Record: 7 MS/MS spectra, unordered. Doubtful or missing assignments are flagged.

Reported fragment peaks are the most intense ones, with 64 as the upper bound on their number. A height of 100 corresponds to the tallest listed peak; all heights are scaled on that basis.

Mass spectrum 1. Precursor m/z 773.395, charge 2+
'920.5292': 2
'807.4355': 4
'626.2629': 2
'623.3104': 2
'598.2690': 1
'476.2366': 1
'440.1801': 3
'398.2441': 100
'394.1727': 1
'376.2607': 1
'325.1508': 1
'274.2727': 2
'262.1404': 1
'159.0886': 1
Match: (pyro)-QVNDWIALFDVDK (good, 90%)
Chemical formula: C72H104N16O22
From protein: Antigen Sm21.7 (MS3_00002086, A0A094ZTT8)
Location: 41-53
Observed mass: 1544.775 Da
Residues the ladder does not order: Q1-N3, A7-L8, D10-V11, D12-K13
What each peak is: 807.4355 -> y7, 440.1801 -> b4, 626.2629 -> b5, 920.5292 -> y8, 623.3104 -> y5, 262.1404 -> y2, 325.1508 -> b3, 476.2366 -> y4, 598.2690 -> a5

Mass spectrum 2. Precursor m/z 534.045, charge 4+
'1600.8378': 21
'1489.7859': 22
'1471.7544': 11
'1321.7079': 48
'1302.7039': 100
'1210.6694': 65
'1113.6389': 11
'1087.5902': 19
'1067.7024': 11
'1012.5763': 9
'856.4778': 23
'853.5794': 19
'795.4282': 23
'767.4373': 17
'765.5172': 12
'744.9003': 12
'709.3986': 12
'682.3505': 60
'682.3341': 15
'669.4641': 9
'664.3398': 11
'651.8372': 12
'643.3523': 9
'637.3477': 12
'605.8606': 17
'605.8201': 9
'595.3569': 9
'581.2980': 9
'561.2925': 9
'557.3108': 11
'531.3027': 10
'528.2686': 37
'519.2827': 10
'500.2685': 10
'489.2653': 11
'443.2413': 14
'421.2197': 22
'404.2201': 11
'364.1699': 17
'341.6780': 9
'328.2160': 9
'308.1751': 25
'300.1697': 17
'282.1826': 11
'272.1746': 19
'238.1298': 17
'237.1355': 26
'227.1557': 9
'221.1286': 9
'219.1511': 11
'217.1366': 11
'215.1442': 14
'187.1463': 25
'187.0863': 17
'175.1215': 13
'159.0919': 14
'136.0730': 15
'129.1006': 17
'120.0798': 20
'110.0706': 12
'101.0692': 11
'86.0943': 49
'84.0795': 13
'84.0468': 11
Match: VHAYGPGLQPTGVFKESFAK (firm, 98%)
Chemical formula: C100H149N25O27
Observed mass: 2132.151 Da
Residues the ladder does not order: V1-H2, Y4-G5, P6-G7, G12-V13, E16-K20
What each peak is: 1210.6694 -> y11, 86.0943 -> imm L/I, 1321.7079 -> y12-17, 528.2686 -> b5, 237.1355 -> b2, 308.1751 -> b3, 795.4282 -> b8, 856.4778 -> y7, 120.0798 -> imm F, 767.4373 -> a8, 136.0730 -> imm Y, 682.3341 -> b7, 84.0795 -> imm K-17, 110.0706 -> imm H, 709.3986 -> y6, 557.3108 -> y10^2+, 1113.6389 -> y10, 404.2201 -> y11^3+, 664.3398 -> b7-18, 84.0468 -> imm E-18, 101.0692 -> y2-17^2+, 500.2685 -> a5, 341.6780 -> b7^2+, 561.2925 -> b11^2+, 581.2980 -> y5, 605.8201 -> y11^2+, 1012.5763 -> y9

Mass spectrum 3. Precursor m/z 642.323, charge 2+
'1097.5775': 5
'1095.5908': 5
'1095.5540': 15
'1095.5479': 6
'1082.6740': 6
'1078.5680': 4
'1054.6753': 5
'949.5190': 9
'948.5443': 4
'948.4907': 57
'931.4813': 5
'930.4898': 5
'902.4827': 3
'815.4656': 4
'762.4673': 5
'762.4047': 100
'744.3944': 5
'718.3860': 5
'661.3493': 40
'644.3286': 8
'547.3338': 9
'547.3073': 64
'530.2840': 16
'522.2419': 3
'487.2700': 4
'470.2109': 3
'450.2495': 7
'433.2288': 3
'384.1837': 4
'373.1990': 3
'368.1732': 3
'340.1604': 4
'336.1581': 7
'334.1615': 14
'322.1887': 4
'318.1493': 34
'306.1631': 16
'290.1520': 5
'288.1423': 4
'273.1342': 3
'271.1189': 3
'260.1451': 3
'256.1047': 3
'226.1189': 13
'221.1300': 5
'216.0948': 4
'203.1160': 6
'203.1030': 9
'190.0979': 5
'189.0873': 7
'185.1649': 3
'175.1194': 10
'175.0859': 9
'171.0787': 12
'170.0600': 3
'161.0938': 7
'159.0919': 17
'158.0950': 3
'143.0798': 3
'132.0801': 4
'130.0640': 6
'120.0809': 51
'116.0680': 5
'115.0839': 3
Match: STFWTNPQFR (firm, 99%)
Chemical formula: C60H82N16O16
Observed mass: 1282.631 Da
Residues the ladder does not order: S1-T2
What each peak is: 762.4047 -> y6, 547.3073 -> y4, 948.4907 -> y7, 120.0809 -> imm F, 661.3493 -> y5, 318.1493 -> b3-18, 159.0919 -> imm W, 530.2840 -> y4-17, 306.1631 -> FW-28 internal, 334.1615 -> FW internal, 226.1189 -> PQ internal, 171.0787 -> b2-18, 175.1194 -> y1, 644.3286 -> y5-17, 336.1581 -> b3, 161.0938 -> a2, 189.0873 -> b2, 450.2495 -> y3, 1095.5479 -> y8, 744.3944 -> y6-18, 930.4898 -> y7-18, 931.4813 -> y7-17, 322.1887 -> y2, 288.1423 -> WT internal, 340.1604 -> NPQ internal, 158.0950 -> y1-17, 260.1451 -> WT-28 internal, 522.2419 -> b4, 373.1990 -> y6-17^2+, 433.2288 -> y3-17

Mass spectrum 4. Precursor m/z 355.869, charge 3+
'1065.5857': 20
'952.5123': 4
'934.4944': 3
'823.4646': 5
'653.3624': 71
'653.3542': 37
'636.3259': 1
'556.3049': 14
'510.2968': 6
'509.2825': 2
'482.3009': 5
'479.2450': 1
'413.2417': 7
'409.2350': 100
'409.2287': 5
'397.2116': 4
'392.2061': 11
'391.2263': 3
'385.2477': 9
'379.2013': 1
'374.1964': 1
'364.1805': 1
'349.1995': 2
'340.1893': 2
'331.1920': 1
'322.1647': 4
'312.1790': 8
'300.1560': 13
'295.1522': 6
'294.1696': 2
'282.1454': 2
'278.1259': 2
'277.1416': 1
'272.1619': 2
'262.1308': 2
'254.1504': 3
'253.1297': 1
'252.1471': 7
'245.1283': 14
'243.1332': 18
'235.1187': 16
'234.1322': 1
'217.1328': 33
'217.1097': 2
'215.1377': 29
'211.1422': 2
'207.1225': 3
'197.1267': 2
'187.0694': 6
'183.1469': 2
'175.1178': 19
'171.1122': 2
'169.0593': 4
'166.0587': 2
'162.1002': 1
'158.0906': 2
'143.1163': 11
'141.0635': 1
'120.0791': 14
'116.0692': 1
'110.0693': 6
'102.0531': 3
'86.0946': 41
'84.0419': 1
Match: LEGIPFPHR (firm, 98%)
Chemical formula: C50H76N14O12
From protein: Uncharacterized protein (MS3_07454, A0A094ZVV3)
Location: 59-67
Observed mass: 1064.585 Da
Residues the ladder does not order: none
What each peak is: 86.0946 -> imm L/I, 653.3542 -> y5, 217.1328 -> PF-28 internal, 215.1377 -> a2, 1065.5857 -> precursor, 175.1178 -> y1, 243.1332 -> b2, 235.1187 -> PH internal, 245.1283 -> PF internal, 556.3049 -> y4, 120.0791 -> imm F, 300.1560 -> b3, 392.2061 -> y3-17, 143.1163 -> GI-28 internal, 385.2477 -> a4, 312.1790 -> y2, 413.2417 -> b4, 187.0694 -> EG internal, 295.1522 -> y2-17, 110.0693 -> imm H, 510.2968 -> b5, 823.4646 -> y7, 482.3009 -> a5, 409.2287 -> y3, 397.2116 -> EGIP internal, 952.5123 -> y8, 169.0593 -> EG-18 internal, 207.1225 -> PH-28 internal, 102.0531 -> imm E, 391.2263 -> y3-18, 934.4944 -> y8-18, 183.1469 -> IP-28 internal, 282.1454 -> b3-18, 211.1422 -> IP internal, 171.1122 -> GI internal, 158.0906 -> y1-17, 294.1696 -> y2-18, 272.1619 -> a3, 479.2450 -> PFPH internal, 84.0419 -> imm E-18, 636.3259 -> y5-17

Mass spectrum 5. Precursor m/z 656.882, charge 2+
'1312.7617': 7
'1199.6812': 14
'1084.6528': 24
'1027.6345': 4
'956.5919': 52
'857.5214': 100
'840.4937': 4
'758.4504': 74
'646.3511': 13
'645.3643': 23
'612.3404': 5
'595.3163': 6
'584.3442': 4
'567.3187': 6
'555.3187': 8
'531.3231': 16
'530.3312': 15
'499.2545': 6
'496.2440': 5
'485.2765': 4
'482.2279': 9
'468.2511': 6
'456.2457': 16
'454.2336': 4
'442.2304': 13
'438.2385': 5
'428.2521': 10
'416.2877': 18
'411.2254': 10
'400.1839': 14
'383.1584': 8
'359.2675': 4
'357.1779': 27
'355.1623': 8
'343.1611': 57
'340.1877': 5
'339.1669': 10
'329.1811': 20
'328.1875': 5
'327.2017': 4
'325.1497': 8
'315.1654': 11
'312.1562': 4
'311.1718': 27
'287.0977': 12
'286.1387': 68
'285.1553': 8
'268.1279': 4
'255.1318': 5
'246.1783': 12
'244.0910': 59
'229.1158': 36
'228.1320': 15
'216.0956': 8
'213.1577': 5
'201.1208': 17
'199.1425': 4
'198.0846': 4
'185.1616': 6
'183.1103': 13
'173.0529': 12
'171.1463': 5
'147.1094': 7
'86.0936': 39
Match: IDGAVVLDNGLVK (firm, 99%)
Chemical formula: C58H101N15O19
Observed mass: 1311.749 Da
Residues the ladder does not order: none
What each peak is: 857.5214 -> y8, 758.4504 -> y7, 286.1387 -> b3, 244.0910 -> DGA internal, 343.1611 -> LDN internal, 956.5919 -> y9, 86.0936 -> imm L/I, 229.1158 -> b2, 357.1779 -> b4, 1084.6528 -> y11, 645.3643 -> y6, 329.1811 -> a4, 416.2877 -> y4, 201.1208 -> a2, 456.2457 -> b5, 530.3312 -> y5, 228.1320 -> GAV internal, 1199.6812 -> y12, 400.1839 -> LDNG internal, 442.2304 -> VLDN internal, 246.1783 -> y2, 173.0529 -> DG internal, 287.0977 -> DNG internal, 428.2521 -> a5, 339.1669 -> b4-18, 285.1553 -> NGL internal, 555.3187 -> b6, 1312.7617 -> precursor, 147.1094 -> y1, 328.1875 -> VLD internal, 171.1463 -> VV-28 internal, 213.1577 -> VL internal, 438.2385 -> b5-18, 199.1425 -> VV internal, 840.4937 -> y8-17, 359.2675 -> y3, 327.2017 -> GAVV internal, 1027.6345 -> y10, 268.1279 -> b3-18

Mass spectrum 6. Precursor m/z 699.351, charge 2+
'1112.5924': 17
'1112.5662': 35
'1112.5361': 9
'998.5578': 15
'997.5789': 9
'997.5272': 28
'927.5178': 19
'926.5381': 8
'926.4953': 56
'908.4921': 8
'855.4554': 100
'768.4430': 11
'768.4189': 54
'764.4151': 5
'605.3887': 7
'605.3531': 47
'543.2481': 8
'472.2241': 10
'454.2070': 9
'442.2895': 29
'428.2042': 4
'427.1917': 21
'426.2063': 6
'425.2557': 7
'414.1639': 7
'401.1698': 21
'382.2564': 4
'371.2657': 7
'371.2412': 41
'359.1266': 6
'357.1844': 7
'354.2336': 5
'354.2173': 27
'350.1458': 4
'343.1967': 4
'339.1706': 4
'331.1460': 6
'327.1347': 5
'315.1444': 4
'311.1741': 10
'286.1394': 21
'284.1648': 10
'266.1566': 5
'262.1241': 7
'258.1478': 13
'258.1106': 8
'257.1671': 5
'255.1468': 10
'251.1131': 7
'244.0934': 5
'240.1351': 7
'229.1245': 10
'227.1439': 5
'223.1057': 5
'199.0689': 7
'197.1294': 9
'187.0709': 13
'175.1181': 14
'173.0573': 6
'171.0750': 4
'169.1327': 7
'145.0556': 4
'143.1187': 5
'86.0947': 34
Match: unassigned
Observed mass: 1396.687 Da

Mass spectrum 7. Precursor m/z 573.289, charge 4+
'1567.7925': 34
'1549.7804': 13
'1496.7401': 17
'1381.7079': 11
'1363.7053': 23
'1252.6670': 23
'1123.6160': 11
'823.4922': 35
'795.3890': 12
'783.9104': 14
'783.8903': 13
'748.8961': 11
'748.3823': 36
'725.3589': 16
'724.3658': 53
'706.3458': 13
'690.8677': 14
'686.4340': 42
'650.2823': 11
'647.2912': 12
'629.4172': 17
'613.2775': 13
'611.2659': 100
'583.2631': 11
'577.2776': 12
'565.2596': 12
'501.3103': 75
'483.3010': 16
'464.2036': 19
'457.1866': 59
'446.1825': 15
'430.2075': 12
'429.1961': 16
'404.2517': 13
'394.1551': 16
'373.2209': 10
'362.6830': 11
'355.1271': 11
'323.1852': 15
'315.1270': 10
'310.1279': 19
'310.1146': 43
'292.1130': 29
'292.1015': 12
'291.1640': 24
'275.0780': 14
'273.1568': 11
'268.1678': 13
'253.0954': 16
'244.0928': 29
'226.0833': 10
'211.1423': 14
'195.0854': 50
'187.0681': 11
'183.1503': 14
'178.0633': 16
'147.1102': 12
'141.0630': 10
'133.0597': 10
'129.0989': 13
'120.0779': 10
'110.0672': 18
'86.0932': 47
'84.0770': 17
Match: GHDFPGIADQENWHGKPLGSK (firm, 99%)
Chemical formula: C102H148N30O31
From protein: transketolase (MS3_00001994, A0A922LYI8)
Location: 240-260
Observed mass: 2289.127 Da
Residues the ladder does not order: G1-H2, P5-G6, N12-W13, G19-S20
What each peak is: 611.2659 -> b6, 501.3103 -> y5, 457.1866 -> b4, 724.3658 -> b7, 195.0854 -> b2, 310.1146 -> b3, 686.4340 -> y7, 748.3823 -> y13^2+, 823.4922 -> y8, 244.0928 -> DQ internal, 291.1640 -> y3, 1252.6670 -> y11, 1363.7053 -> y12-17, 629.4172 -> y6, 725.3589 -> b7 isotope, 483.3010 -> y5-18, 253.0954 -> HD internal, 429.1961 -> a4, 323.1852 -> HGK internal, 690.8677 -> y12^2+, 268.1678 -> PGI internal, 706.3458 -> b7-18, 783.8903 -> y14^2+, 1549.7804 -> y14-17, 404.2517 -> y4, 795.3890 -> b8, 147.1102 -> y1, 292.1015 -> b3-18, 273.1568 -> y3-18, 362.6830 -> b7^2+, 583.2631 -> a6, 748.8961 -> y13^2+ isotope, 1123.6160 -> y10, 120.0779 -> imm F

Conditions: organism=Schistosoma haematobium. Digestion of the proteins employed trypsin. Acquisition instrument: TripleTOF 5600.